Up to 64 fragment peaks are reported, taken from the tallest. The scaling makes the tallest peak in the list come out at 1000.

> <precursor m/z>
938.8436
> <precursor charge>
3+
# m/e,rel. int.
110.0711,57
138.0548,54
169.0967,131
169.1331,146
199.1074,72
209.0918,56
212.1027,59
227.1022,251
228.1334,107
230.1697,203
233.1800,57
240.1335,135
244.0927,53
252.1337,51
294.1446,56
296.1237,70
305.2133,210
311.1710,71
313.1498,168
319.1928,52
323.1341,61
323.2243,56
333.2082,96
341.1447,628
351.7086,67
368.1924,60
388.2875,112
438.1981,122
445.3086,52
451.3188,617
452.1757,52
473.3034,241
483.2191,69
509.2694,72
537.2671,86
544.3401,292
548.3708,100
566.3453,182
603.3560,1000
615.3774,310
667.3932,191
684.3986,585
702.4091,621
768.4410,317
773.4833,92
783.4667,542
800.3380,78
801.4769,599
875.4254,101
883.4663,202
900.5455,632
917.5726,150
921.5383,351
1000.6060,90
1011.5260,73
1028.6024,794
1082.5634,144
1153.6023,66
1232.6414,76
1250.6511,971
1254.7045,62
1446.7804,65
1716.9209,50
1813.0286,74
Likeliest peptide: (tmtpro)-PAAASVVQPENPVPAAQDTTDK(tmtpro)
Match probability: 0.99
Monoisotopic mass: 2813.5056 Da; Precursor mass error: +1.2 ppm; Backbone bonds with an ion: 18 of 21; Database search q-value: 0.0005; Source protein: KN motif and ankyrin repeat domain-containing protein 2 (Kank2, Q8BX02); Residues: 430-451; Observed mass: 2813.509 Da; Order taken from the database: P1-A2, P9-E10, P12-V13
Peak annotations: 1250.6511 y9, 1028.6024 b8, 900.5455 b7, 341.1447 int(PEN), 702.4091 b5, 451.3188 y1, 801.4769 b6, 684.3986 b5-H2O, 783.4667 b6-H2O, 768.4410 y4, 615.3774 b4, 544.3401 b3, 227.1022 int(PE), 473.3034 b2, 305.2133 intact tag, 883.4663 y5, 667.3932 y3, 566.3453 y2, 1082.5634 y7, 240.1335 int(PAA), 169.0967 int(PA), 438.1981 int(PENP), 228.1334 int(VQ), 773.4833 a6, 1000.6060 a8, 537.2671 int(PENPV), 1232.6414 y9-H2O, 1011.5260 y6, 199.1074 int(PE-CO), 311.1710 int(NPV), 483.2191 int(PAAQD), 1153.6023 y8, 1446.7804 y11, 1254.7045 b10, 323.1341 int(PEN-H2O), 368.1924 int(PAAQ), 212.1027 int(NP), 209.0918 int(PE-H2O), 244.0927 int(EN), 445.3086 a2

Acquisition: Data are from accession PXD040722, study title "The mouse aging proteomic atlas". Species: Mus musculus. Conditions of this sample: strain: C57BL/6J; genotype: wild type; mixed in run: ages 6, 15, 24 and 30 months. The digestion used trypsin. For these measurements the instrument was Orbitrap Fusion Lumos.